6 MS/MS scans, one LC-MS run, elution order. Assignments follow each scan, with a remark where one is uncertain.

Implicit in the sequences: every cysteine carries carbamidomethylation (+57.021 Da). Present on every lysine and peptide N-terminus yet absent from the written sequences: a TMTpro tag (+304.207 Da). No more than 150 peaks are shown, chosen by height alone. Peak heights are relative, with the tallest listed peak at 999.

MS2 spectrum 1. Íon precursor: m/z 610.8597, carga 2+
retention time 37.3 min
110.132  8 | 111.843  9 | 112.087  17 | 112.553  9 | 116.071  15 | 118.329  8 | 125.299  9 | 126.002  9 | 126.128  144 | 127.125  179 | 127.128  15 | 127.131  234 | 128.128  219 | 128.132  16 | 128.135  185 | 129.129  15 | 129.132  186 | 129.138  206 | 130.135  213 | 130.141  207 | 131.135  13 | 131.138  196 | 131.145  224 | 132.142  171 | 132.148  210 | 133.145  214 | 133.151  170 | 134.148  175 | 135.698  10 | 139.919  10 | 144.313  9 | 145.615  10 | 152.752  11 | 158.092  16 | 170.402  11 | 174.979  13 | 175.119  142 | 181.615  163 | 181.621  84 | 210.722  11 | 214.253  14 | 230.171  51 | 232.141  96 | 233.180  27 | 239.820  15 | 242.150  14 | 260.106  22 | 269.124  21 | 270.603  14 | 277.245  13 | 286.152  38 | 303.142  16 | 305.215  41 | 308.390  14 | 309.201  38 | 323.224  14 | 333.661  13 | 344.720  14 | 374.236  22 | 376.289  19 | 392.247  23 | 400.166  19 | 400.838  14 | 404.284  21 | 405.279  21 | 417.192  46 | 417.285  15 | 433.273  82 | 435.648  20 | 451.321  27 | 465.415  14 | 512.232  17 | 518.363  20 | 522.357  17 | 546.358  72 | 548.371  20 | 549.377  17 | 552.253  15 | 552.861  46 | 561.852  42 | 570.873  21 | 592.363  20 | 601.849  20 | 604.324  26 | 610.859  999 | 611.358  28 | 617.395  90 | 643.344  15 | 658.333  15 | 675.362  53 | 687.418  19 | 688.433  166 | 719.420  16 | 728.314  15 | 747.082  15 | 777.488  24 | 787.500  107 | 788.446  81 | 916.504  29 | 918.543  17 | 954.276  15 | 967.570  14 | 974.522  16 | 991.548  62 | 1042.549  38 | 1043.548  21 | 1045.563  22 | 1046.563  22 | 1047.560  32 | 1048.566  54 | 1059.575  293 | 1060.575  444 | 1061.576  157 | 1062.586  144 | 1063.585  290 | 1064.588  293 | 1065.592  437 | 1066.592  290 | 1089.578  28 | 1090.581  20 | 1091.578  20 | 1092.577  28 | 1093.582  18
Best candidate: QIAAVMQR
ID confidence: 99%
Other possibilities: -
Chemical formula: C46[13C]7H94N14[15N]2O14S | Backbone bonds with an ion: 7 of 7 | Precursor neutral mass: 1219.705 Da
Labelled peaks: 175.119 y1, 604.324 y5, 675.362 y6, 788.446 y7, 433.273 b1, 546.358 b2, 617.395 b3, 688.433 b4, 787.500 b5, 918.543 b6, 158.092 y1-NH3, 286.152 y2-NH3, 417.192 y3-NH3, 658.333 y6-NH3, 405.279 a1, 518.363 a2, 601.849 prec-H2O²⁺, 610.859 prec²⁺, 242.150 internal-AAV, 112.087 imm(R-NH3), 305.215 intact tag, 126.128 tag reporter, 127.125 tag reporter, 127.128 tag reporter, 127.131 tag reporter, 128.128 tag reporter, 128.132 tag reporter, 128.135 tag reporter, 129.129 tag reporter, 129.132 tag reporter, 129.138 tag reporter, 130.135 tag reporter, 130.141 tag reporter, 131.135 tag reporter, 131.138 tag reporter, 131.145 tag reporter, 132.142 tag reporter, 132.148 tag reporter, 133.145 tag reporter, 133.151 tag reporter, 134.148 tag reporter, 611.358 prec²⁺ M+1

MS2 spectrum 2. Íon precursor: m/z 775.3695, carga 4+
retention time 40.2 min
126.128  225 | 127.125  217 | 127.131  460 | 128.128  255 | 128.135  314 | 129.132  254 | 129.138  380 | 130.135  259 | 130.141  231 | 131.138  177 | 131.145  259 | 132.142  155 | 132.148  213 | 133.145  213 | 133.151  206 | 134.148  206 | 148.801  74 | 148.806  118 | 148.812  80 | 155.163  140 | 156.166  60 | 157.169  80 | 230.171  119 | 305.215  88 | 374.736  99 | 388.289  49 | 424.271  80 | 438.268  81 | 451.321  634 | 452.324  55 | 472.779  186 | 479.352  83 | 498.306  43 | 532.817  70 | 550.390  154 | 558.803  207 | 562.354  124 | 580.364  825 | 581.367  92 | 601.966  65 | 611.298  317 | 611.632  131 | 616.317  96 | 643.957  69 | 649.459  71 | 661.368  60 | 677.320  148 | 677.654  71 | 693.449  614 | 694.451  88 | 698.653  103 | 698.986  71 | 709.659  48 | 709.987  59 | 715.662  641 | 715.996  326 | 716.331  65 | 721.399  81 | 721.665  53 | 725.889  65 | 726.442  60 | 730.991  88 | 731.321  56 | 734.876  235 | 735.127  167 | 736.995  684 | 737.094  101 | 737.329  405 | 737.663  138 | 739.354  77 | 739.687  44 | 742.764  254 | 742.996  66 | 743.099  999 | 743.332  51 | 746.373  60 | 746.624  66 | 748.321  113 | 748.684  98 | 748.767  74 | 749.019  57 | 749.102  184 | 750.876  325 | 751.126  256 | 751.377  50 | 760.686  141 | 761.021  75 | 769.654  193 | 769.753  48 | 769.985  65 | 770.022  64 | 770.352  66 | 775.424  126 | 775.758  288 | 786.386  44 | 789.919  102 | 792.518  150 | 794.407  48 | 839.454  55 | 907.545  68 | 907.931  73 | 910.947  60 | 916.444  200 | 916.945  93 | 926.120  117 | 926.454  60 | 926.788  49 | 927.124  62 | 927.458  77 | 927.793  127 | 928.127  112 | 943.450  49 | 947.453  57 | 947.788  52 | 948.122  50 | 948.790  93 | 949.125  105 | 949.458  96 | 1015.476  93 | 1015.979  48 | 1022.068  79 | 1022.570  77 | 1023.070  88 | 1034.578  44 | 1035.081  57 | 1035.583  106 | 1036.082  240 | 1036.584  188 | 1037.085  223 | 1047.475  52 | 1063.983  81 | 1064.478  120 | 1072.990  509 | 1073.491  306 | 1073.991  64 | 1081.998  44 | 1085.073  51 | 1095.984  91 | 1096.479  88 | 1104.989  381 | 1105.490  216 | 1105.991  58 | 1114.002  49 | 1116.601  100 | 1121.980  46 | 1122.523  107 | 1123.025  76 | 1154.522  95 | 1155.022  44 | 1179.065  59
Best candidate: RESVVS[+79.9663]GDDRAEEDM[+15.9949]DDVLEK
ID confidence: 95%
Other possibilities: -
Chemical formula: C111[13C]14H207N30[15N]4O52PS | Backbone bonds with an ion: 7 of 20 | Precursor neutral mass: 3097.449 Da
Labelled peaks: 451.321 y1, 580.364 y2, 693.449 y3, 792.518 y4, 907.545 y5, 438.268 b5²⁺, 643.957 b14³⁺, 769.654 b17³⁺, 562.354 y2-H2O, 472.779 b6-H3PO4²⁺, 1116.601 b8-H3PO4, 558.803 b8-H3PO4²⁺, 616.317 b9-H3PO4²⁺, 794.407 b12-H3PO4²⁺, 916.444 b14-H3PO4²⁺, 1047.475 b16-H3PO4²⁺, 1104.989 b17-H3PO4²⁺, 1154.522 b18-H3PO4²⁺, 750.876 prec-H3PO4⁴⁺, 305.215 intact tag, 126.128 tag reporter, 127.125 tag reporter, 127.131 tag reporter, 128.128 tag reporter, 128.135 tag reporter, 129.132 tag reporter, 129.138 tag reporter, 130.135 tag reporter, 130.141 tag reporter, 131.138 tag reporter, 131.145 tag reporter, 132.142 tag reporter, 132.148 tag reporter, 133.145 tag reporter, 133.151 tag reporter, 134.148 tag reporter, 452.324 y1 M+1, 581.367 y2 M+1, 694.451 y3 M+1, 751.126 prec-H3PO4⁴⁺ M+1, 751.377 prec-H3PO4⁴⁺ M+2, 769.985 b17³⁺ M+1, 916.945 b14-H3PO4²⁺ M+1, 1105.490 b17-H3PO4²⁺ M+1, 1105.991 b17-H3PO4²⁺ M+2, 1155.022 b18-H3PO4²⁺ M+1

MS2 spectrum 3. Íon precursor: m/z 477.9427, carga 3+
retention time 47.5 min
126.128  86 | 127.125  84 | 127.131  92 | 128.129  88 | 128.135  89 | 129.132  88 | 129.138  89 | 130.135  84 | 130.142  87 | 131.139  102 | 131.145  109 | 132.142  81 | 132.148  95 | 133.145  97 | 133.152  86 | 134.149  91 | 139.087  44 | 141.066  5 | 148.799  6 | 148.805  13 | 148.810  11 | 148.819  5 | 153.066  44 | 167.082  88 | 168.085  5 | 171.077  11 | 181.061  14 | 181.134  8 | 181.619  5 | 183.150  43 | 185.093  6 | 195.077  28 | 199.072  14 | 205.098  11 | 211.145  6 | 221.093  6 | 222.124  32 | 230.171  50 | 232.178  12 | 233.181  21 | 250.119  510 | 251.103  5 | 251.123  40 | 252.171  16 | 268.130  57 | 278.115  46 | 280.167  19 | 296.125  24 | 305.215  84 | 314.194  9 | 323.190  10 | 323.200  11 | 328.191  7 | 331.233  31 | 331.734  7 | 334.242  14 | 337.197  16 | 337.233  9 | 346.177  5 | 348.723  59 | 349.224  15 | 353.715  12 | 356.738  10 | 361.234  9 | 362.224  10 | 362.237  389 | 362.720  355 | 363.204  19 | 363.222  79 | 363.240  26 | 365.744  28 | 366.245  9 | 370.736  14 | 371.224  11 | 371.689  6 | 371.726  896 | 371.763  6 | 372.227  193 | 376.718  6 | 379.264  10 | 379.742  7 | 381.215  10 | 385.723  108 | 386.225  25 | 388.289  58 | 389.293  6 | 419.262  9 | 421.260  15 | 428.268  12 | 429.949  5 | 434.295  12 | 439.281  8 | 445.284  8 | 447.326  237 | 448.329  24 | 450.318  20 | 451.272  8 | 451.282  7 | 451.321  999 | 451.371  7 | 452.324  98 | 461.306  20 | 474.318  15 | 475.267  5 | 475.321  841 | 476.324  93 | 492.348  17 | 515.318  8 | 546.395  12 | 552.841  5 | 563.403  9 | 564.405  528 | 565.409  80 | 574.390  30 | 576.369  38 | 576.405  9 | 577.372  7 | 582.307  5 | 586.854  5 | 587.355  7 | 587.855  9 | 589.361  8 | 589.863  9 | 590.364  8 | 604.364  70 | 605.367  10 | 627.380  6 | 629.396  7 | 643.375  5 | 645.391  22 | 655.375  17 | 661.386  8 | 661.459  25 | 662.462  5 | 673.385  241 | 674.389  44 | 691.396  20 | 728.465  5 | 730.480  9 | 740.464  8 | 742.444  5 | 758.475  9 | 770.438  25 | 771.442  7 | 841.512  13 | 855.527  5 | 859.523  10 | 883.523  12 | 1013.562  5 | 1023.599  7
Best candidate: GLES[+79.9663]PLK
ID confidence: 99%
Other possibilities: -
Chemical formula: C49[13C]14H109N10[15N]4O20P | Backbone bonds with an ion: 6 of 6 | Precursor neutral mass: 1430.806 Da
Labelled peaks: 451.321 y1, 564.405 y2, 661.459 y3, 331.233 y3²⁺, 362.237 b1, 475.321 b2, 604.364 b3, 434.295 y1-NH3, 546.395 y2-H2O, 730.480 y4-H3PO4, 365.744 y4-H3PO4²⁺, 859.523 y5-H3PO4, 673.385 b4-H3PO4, 770.438 b5-H3PO4, 883.523 b6-H3PO4, 334.242 a1, 447.326 a2, 576.369 a3, 445.284 prec-H3PO4³⁺, 183.150 internal-PL-CO, 211.145 internal-PL, 305.215 intact tag, 126.128 tag reporter, 127.125 tag reporter, 127.131 tag reporter, 128.129 tag reporter, 128.135 tag reporter, 129.132 tag reporter, 129.138 tag reporter, 130.135 tag reporter, 130.142 tag reporter, 131.139 tag reporter, 131.145 tag reporter, 132.142 tag reporter, 132.148 tag reporter, 133.145 tag reporter, 133.152 tag reporter, 134.149 tag reporter, 331.734 y3²⁺ M+1, 366.245 y4-H3PO4²⁺ M+1, 448.329 a2 M+1, 452.324 y1 M+1, 476.324 b2 M+1, 565.409 y2 M+1, 577.372 a3 M+1, 605.367 b3 M+1, 662.462 y3 M+1, 674.389 b4-H3PO4 M+1, 771.442 b5-H3PO4 M+1

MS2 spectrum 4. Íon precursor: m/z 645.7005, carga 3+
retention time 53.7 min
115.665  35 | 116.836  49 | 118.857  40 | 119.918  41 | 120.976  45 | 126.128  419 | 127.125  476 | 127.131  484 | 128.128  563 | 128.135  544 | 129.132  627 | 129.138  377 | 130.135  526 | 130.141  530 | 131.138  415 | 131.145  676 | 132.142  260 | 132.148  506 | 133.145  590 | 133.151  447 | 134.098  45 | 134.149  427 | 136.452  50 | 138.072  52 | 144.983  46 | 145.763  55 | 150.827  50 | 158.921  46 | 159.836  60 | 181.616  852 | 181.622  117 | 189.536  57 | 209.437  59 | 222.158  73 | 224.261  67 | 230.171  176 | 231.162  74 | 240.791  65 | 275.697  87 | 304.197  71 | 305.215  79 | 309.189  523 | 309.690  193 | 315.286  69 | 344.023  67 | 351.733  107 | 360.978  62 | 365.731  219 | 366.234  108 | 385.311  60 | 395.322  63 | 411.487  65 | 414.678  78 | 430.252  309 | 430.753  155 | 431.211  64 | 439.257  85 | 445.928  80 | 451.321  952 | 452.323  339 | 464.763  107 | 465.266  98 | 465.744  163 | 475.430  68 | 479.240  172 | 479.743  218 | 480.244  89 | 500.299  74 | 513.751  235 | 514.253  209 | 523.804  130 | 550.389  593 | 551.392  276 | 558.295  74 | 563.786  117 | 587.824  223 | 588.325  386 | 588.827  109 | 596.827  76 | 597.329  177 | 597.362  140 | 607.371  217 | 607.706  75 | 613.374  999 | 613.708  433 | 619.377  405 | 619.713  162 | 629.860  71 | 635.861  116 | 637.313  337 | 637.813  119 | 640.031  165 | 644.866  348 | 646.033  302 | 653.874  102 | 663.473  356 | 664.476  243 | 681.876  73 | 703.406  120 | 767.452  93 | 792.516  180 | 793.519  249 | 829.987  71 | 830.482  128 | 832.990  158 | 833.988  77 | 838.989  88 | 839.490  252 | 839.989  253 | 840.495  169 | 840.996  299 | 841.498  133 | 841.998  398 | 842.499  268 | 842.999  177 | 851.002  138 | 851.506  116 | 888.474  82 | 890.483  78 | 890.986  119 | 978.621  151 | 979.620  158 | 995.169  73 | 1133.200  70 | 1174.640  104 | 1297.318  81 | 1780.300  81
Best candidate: RSS[+79.9663]LESVELVK
ID confidence: 85%
Other possibilities: RS[+79.9663]SLESVELVK, probability 15%
Chemical formula: C69[13C]14H146N17[15N]4O28P | Backbone bonds with an ion: 6 of 10 | Precursor neutral mass: 1934.080 Da
Labelled peaks, taking the likeliest candidate: 451.321 y1, 550.389 y2, 275.697 y2²⁺, 663.473 y3, 792.516 y4, 978.621 y6, 231.162 b1²⁺, 479.240 b5²⁺, 309.189 b3-H3PO4²⁺, 365.731 b4-H3PO4²⁺, 430.252 b5-H3PO4²⁺, 513.751 b6-H2O²⁺, 1174.640 b8-H3PO4, 587.824 b8-H3PO4²⁺, 305.215 intact tag, 126.128 tag reporter, 127.125 tag reporter, 127.131 tag reporter, 128.128 tag reporter, 128.135 tag reporter, 129.132 tag reporter, 129.138 tag reporter, 130.135 tag reporter, 130.141 tag reporter, 131.138 tag reporter, 131.145 tag reporter, 132.142 tag reporter, 132.148 tag reporter, 133.145 tag reporter, 133.151 tag reporter, 134.149 tag reporter, 309.690 b3-H3PO4²⁺ M+1, 366.234 b4-H3PO4²⁺ M+1, 430.753 b5-H3PO4²⁺ M+1, 452.323 y1 M+1, 514.253 b6-H2O²⁺ M+1, 551.392 y2 M+1, 664.476 y3 M+1, 979.620 y6 M+1

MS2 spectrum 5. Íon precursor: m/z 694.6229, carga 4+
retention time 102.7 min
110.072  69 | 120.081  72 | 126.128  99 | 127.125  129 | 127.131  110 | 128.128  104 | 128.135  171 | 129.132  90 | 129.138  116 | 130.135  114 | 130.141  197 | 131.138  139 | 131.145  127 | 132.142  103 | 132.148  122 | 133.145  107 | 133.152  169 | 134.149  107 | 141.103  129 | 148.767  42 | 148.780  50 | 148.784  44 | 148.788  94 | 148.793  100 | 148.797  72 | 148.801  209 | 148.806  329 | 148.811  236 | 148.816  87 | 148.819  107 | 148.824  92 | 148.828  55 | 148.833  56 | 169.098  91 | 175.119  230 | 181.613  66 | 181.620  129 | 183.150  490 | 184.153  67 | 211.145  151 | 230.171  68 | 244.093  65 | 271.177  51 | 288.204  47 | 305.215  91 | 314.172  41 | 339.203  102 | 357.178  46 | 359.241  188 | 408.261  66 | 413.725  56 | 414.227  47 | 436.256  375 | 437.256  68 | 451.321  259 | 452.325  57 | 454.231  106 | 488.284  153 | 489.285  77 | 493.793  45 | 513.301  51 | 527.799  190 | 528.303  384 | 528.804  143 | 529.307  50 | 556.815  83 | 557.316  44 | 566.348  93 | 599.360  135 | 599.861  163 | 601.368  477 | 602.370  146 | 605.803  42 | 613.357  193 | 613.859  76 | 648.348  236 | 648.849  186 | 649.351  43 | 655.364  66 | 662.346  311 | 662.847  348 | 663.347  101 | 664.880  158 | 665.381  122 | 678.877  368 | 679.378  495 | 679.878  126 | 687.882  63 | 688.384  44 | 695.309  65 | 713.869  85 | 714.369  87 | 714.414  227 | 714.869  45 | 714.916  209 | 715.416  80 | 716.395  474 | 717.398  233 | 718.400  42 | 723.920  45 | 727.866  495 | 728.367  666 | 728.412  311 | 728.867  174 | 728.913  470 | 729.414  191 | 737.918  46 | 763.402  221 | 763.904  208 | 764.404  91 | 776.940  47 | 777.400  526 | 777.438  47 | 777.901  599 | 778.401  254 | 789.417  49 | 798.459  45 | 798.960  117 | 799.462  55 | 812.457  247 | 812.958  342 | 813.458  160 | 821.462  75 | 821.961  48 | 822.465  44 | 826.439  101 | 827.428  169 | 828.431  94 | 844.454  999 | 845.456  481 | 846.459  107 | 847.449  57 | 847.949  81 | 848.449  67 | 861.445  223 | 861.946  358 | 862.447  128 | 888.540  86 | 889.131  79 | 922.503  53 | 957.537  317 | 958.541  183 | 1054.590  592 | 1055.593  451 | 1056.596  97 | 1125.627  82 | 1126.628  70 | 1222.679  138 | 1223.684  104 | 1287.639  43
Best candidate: MPPSRLS[+79.9663]GIMVPAPIQDLEALR
ID confidence: 70%
Other possibilities: MPPS[+79.9663]RLSGIMVPAPIQDLEALR, probability 25%
Precursor neutral mass: 2774.462 Da
Labelled peaks, taking the likeliest candidate: 175.119 y1, 288.204 y2, 359.241 y3, 488.284 y4, 601.368 y5, 716.395 y6, 844.454 y7, 957.537 y8, 1054.590 y9, 527.799 y9²⁺, 1125.627 y10, 1222.679 y11, 436.256 b1, 493.793 b6²⁺, 605.803 b8²⁺, 662.346 b9²⁺, 727.866 b10²⁺, 777.400 b11²⁺, 861.445 b13²⁺, 271.177 y2-NH3, 826.439 y7-H2O, 827.428 y7-NH3, 413.725 y7-H2O²⁺, 528.303 b7-H3PO4²⁺, 556.815 b8-H3PO4²⁺, 613.357 b9-H3PO4²⁺, 678.877 b10-H3PO4²⁺, 728.412 b11-H3PO4²⁺, 776.940 b12-H3PO4²⁺, 812.457 b13-H3PO4²⁺, 408.261 a1, 141.103 internal-PA-CO, 169.098 internal-PA, 183.150 internal-PI-CO, 211.145 internal-PI, 244.093 internal-QD, 314.172 internal-LEA, 339.203 internal-PIQ, 357.178 internal-IQD, 454.231 internal-PIQD, 305.215 intact tag, 126.128 tag reporter, 127.125 tag reporter, 127.131 tag reporter, 128.128 tag reporter, 128.135 tag reporter, 129.132 tag reporter, 129.138 tag reporter, 130.135 tag reporter, 130.141 tag reporter, 131.138 tag reporter, 131.145 tag reporter, 132.142 tag reporter, 132.148 tag reporter, 133.145 tag reporter, 133.152 tag reporter, 134.149 tag reporter, 184.153 internal-PI-CO M+1, 414.227 y7-H2O²⁺ M+1, 437.256 b1 M+1, 489.285 y4 M+1, 528.804 b7-H3PO4²⁺ M+1, 529.307 b7-H3PO4²⁺ M+2, 557.316 b8-H3PO4²⁺ M+1, 602.370 y5 M+1, 613.859 b9-H3PO4²⁺ M+1, 662.847 b9²⁺ M+1, 663.347 b9²⁺ M+2, 679.378 b10-H3PO4²⁺ M+1, 679.878 b10-H3PO4²⁺ M+2, 717.398 y6 M+1, 718.400 y6 M+2, 728.367 b10²⁺ M+1, 728.867 b10²⁺ M+2, 728.913 b11-H3PO4²⁺ M+1, 729.414 b11-H3PO4²⁺ M+2, 777.438 b12-H3PO4²⁺ M+1, 777.901 b11²⁺ M+1, 778.401 b11²⁺ M+2, 812.958 b13-H3PO4²⁺ M+1, 813.458 b13-H3PO4²⁺ M+2, 828.431 y7-NH3 M+1, 845.456 y7 M+1, 846.459 y7 M+2, 861.946 b13²⁺ M+1, 862.447 b13²⁺ M+2, 958.541 y8 M+1, 1055.593 y9 M+1, 1056.596 y9 M+2, 1126.628 y10 M+1, 1223.684 y11 M+1

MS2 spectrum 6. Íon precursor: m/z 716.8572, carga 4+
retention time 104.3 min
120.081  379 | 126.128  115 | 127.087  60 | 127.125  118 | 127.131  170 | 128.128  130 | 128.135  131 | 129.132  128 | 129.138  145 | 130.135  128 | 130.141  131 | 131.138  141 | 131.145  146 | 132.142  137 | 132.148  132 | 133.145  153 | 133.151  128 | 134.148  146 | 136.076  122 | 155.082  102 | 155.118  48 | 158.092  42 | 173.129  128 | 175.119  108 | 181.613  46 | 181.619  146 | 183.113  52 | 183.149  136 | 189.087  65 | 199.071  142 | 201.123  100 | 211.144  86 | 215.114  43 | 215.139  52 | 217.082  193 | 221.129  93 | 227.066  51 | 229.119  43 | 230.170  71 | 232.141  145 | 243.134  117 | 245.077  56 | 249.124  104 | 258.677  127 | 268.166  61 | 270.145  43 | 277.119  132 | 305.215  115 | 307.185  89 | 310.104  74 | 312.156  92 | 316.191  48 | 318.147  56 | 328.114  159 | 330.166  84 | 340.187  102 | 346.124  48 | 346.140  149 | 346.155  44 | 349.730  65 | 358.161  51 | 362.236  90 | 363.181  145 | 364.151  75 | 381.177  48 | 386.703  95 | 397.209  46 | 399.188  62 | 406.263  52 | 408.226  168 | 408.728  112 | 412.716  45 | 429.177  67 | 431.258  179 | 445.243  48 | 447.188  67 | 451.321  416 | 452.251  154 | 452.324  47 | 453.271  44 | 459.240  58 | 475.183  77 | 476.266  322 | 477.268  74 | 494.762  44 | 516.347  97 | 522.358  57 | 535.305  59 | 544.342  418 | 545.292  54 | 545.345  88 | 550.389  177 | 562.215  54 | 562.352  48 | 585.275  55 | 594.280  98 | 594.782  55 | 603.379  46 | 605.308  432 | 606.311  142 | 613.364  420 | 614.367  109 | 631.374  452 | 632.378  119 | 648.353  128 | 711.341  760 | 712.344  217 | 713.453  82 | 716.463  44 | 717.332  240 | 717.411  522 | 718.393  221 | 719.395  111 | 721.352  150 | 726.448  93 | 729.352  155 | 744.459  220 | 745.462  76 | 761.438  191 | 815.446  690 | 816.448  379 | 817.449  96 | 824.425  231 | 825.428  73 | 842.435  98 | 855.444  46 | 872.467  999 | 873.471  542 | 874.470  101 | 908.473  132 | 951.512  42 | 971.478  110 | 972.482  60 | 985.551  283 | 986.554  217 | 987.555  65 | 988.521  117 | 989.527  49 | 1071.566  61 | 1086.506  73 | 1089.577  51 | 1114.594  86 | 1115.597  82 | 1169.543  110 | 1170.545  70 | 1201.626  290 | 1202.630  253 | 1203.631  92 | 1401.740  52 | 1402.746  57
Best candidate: GS[+79.9663]LSIEDTFESISELGPLELMGR
ID confidence: 99%
Other possibilities: -
Chemical formula: C115[13C]7H200N27[15N]2O45PS | Backbone bonds with an ion: 16 of 22 | Precursor neutral mass: 2863.400 Da
Labelled peaks: 175.119 y1, 232.141 y2, 363.181 y3, 476.266 y4, 605.308 y5, 815.446 y7, 408.226 y7²⁺, 872.467 y8, 985.551 y9, 1114.594 y10, 1201.626 y11, 1401.740 y13, 362.236 b1, 729.352 b4, 842.435 b5, 971.478 b6, 1086.506 b7, 158.092 y1-NH3, 215.114 y2-NH3, 346.155 y3-NH3, 459.240 y4-NH3, 855.444 y8-NH3, 431.258 b2-H3PO4, 544.342 b3-H3PO4, 631.374 b4-H3PO4, 711.341 b4-H2O, 744.459 b5-H3PO4, 824.425 b5-H2O, 988.521 b7-H3PO4, 1089.577 b8-H3PO4, 1169.543 b8-H2O, 127.087 internal-GP-CO, 155.082 internal-GP, 173.129 internal-LS-CO, 183.113 internal-LS-H2O, 183.149 internal-PL-CO, 189.087 internal-DT-CO, 199.071 internal-DT-H2O, 201.123 internal-LS, 211.144 internal-PL, 215.139 internal-IE-CO, 217.082 internal-DT, 221.129 internal-TF-CO, 227.066 internal-ED-H2O, 243.134 internal-IE, 245.077 internal-ED, 249.124 internal-TF, 268.166 internal-LGP, 277.119 internal-FE, 312.156 internal-SIE-H2O, 328.114 internal-EDT-H2O, 330.166 internal-SIE, 340.187 internal-PLE, 346.124 internal-EDT, 346.140 internal-DTF-H2O, 358.161 internal-IED, 364.151 internal-DTF, 397.209 internal-ELGP, 453.271 internal-PLEL, 120.081 imm(F), 305.215 intact tag, 126.128 tag reporter, 127.125 tag reporter, 127.131 tag reporter, 128.128 tag reporter, 128.135 tag reporter, 129.132 tag reporter, 129.138 tag reporter, 130.135 tag reporter, 130.141 tag reporter, 131.138 tag reporter, 131.145 tag reporter, 132.142 tag reporter, 132.148 tag reporter, 133.145 tag reporter, 133.151 tag reporter, 134.148 tag reporter, 408.728 y7²⁺ M+1, 477.268 y4 M+1, 545.345 b3-H3PO4 M+1, 606.311 y5 M+1, 632.378 b4-H3PO4 M+1, 712.344 b4-H2O M+1, 745.462 b5-H3PO4 M+1, 816.448 y7 M+1, 817.449 y7 M+2, 825.428 b5-H2O M+1, 873.471 y8 M+1, 874.470 y8 M+2, 972.482 b6 M+1, 986.554 y9 M+1, 987.555 y9 M+2, 989.527 b7-H3PO4 M+1, 1115.597 y10 M+1, 1170.545 b8-H2O M+1, 1202.630 y11 M+1, 1203.631 y11 M+2, 1402.746 y13 M+1

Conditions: Taxon: Mus musculus. Proteolysis was carried out with trypsin. Fragmentation | HCD.